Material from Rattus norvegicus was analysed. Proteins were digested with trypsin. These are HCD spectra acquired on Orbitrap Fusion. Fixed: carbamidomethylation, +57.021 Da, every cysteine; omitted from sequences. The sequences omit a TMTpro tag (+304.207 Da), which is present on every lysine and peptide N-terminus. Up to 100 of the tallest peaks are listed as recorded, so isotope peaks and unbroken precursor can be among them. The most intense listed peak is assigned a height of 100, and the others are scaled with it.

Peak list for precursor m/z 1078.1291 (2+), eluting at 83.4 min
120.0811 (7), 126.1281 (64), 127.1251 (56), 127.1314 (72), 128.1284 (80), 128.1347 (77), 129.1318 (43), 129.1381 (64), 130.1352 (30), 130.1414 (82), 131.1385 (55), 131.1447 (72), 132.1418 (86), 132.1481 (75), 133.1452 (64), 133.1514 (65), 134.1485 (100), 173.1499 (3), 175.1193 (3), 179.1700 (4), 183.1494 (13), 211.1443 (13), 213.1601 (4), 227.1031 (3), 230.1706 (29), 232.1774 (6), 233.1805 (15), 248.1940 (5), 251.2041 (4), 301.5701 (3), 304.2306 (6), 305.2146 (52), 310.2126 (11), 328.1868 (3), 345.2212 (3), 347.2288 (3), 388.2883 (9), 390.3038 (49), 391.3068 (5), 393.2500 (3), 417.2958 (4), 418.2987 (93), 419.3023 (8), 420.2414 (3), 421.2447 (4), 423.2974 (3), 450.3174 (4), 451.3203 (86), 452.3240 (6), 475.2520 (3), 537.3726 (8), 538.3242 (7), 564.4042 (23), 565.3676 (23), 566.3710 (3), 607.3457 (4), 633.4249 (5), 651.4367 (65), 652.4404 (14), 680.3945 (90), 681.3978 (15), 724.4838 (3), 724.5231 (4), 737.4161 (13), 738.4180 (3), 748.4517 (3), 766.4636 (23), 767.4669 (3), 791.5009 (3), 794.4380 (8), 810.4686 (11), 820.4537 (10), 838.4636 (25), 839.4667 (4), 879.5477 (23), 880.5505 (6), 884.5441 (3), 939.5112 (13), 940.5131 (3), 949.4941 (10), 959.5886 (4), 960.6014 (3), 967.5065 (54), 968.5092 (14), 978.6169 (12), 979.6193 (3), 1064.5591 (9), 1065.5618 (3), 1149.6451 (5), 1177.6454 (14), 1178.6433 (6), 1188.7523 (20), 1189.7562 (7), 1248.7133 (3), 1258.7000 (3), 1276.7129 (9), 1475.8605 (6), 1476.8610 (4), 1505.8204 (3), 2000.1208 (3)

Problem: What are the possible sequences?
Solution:
1) LFDGTEPIVLDSLK - firm

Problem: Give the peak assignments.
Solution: 120.0811 = immonium F | 126.1281 = reporter | 127.1251 = reporter | 127.1314 = reporter | 128.1284 = reporter | 128.1347 = reporter | 129.1318 = reporter | 129.1381 = reporter | 130.1352 = reporter | 130.1414 = reporter | 131.1385 = reporter | 131.1447 = reporter | 132.1418 = reporter | 132.1481 = reporter | 133.1452 = reporter | 133.1514 = reporter | 134.1485 = reporter | 183.1494 = internal-PI-CO | 211.1443 = internal-PI | 213.1601 = internal-IV | 227.1031 = internal-EP | 305.2146 = tag ion | 310.2126 = internal-PIV | 328.1868 = internal-VLD | 390.3038 = a1 | 391.3068 = a1 13C | 418.2987 = b1 | 419.3023 = b1 13C | 423.2974 = internal-PIVL | 451.3203 = y1 | 452.3240 = y1 13C | 537.3726 = a2 | 538.3242 = internal-PIVLD | 564.4042 = y2 | 565.3676 = b2 | 566.3710 = b2 13C | 633.4249 = y3-H2O | 651.4367 = y3 | 652.4404 = y3 13C | 680.3945 = b3 | 681.3978 = b3 13C | 737.4161 = b4 | 738.4180 = b4 13C | 748.4517 = y4-H2O | 766.4636 = y4 | 767.4669 = y4 13C | 810.4686 = a5 | 820.4537 = b5-H2O | 838.4636 = b5 | 839.4667 = b5 13C | 879.5477 = y5 | 880.5505 = y5 13C | 939.5112 = a6 | 940.5131 = a6 13C | 949.4941 = b6-H2O | 967.5065 = b6 | 968.5092 = b6 13C | 978.6169 = y6 | 979.6193 = y6 13C | 1064.5591 = b7 | 1065.5618 = b7 13C | 1149.6451 = a8 | 1177.6454 = b8 | 1178.6433 = b8 13C | 1188.7523 = y8 | 1189.7562 = y8 13C | 1248.7133 = a9 | 1258.7000 = b9-H2O | 1276.7129 = b9 | 1475.8605 = y11 | 1476.8610 = y11 13C

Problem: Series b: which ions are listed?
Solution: b1, b2, b3, b4, b5, b6, b7, b8 and b9.